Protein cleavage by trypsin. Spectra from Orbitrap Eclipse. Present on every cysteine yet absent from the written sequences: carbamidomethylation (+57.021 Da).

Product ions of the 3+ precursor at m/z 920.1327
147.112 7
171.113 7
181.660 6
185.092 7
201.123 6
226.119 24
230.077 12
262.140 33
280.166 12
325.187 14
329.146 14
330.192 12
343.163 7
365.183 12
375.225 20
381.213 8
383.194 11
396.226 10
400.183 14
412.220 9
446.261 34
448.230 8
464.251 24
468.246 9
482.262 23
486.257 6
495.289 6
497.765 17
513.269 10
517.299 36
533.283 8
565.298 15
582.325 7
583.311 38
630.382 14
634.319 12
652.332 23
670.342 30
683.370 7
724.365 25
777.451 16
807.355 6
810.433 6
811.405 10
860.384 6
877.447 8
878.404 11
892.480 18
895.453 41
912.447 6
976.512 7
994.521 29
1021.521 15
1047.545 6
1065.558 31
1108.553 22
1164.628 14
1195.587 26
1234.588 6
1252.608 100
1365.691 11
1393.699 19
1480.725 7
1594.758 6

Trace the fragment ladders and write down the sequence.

Given a precursor m/z of 920.1327 and a charge of 3+, the neutral mass equals 2757.376 Da.

Reading from the C-terminal end, the y series starts at water plus a proton (19.018):
y1 147.112: +128.094 = K
y2 262.140: +115.028 = D
y3 375.225: +113.085 = L/I
y4 446.261: +71.036 = A
y5 517.299: +71.038 = A
y6 630.382: +113.083 = L/I
y7 777.451: +147.069 = F
y8 892.480: +115.029 = D
y9 1021.521: +129.041 = E
y10 1108.553: +87.032 = S
y11 1195.587: +87.034 = S
y12 1252.608: +57.021 = G
y13 1365.691: +113.083 = L/I
y14 1480.725: +115.034 = D
y15 1594.758: +114.033 = N
MH+ exceeds the last y ion by 1163.63, corresponding to a gap (residues unknown)

b series, read from the N-terminus, starting from a proton (1.007):
b2 185.092: +184.085 = tentatively P + S, order unknown
b4 383.194: +198.102 = tentatively P + T, order unknown
b5 482.262: +99.068 = V
b6 583.311: +101.049 = T
b7 670.342: +87.031 = S
b9 895.453: +225.111 = tentatively P + Q, order unknown
b10 994.521: +99.068 = V
b11 1065.558: +71.037 = A
b12 1164.628: +99.070 = V
b14 1393.699: +229.071 = tentatively D + N, order unknown

These steps get as far as {184.085}{198.102}VTS{225.111}VAVNDLGSSEDFLAALDK, leaving the gaps open. L stands for leucine or isoleucine, which have the same mass.

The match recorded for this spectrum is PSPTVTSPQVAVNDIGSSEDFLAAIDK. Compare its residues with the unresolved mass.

Gap 184.085 -> PS (184.085)
Gap 198.102 -> PT (198.100)
Gap 225.111 -> PQ (225.111)
Calculated mass 2757.371 Da; observed 2757.376 Da.

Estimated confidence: 0.99
Explained peaks:
y1: 147.112
int(VA): 171.113
b2: 185.092
int(TV): 201.123
int(PQ): 226.119
int(ND): 230.077
y2: 262.140
int(PQV): 325.187
int(VND): 329.146
int(NDI): 343.163
b4-H2O: 365.183
y3: 375.225
b4: 383.194
int(PQVA): 396.226
int(AVND): 400.183
int(SPQV): 412.220
y4: 446.261
b5-H2O: 464.251
b5: 482.262
int(PTVTS): 486.257
int(PQVAV): 495.289
y5: 517.299
b6-H2O: 565.298
b6: 583.311
y6: 630.382
b7-H2O: 652.332
b7: 670.342
y7: 777.451
b9-H2O: 877.447
y8: 892.480
b9: 895.453
b10-H2O: 976.512
b10: 994.521
y9: 1021.521
b11-H2O: 1047.545
b11: 1065.558
y10: 1108.553
b12: 1164.628
y11: 1195.587
y12-H2O: 1234.588
y12: 1252.608
y13: 1365.691
b14: 1393.699
y14: 1480.725
y15: 1594.758